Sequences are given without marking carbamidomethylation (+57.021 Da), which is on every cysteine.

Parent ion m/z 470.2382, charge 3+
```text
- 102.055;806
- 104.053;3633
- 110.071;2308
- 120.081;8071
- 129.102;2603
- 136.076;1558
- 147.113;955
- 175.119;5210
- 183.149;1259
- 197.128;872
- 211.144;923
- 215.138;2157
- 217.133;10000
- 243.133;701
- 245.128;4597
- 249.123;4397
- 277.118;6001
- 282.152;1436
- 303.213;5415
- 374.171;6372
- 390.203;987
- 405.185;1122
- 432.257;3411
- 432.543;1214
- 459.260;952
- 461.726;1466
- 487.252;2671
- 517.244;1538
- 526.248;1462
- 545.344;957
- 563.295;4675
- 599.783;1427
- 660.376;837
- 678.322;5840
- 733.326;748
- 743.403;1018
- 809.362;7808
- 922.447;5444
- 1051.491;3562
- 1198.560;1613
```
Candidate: KTSCSNANLEKR via the M+1 peak 35% / TQKEISSYGGNPK 30%
Fragment annotation (first sequence): [(102.055, "Imm-E"), (175.119, "y1"), (303.213, "y2"), (432.257, "y3"), (545.344, "y4")]

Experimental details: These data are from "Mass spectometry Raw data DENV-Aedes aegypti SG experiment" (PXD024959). Species listed for the study: Aedes aegypti and Dengue virus. Peptides were generated by digestion with trypsin.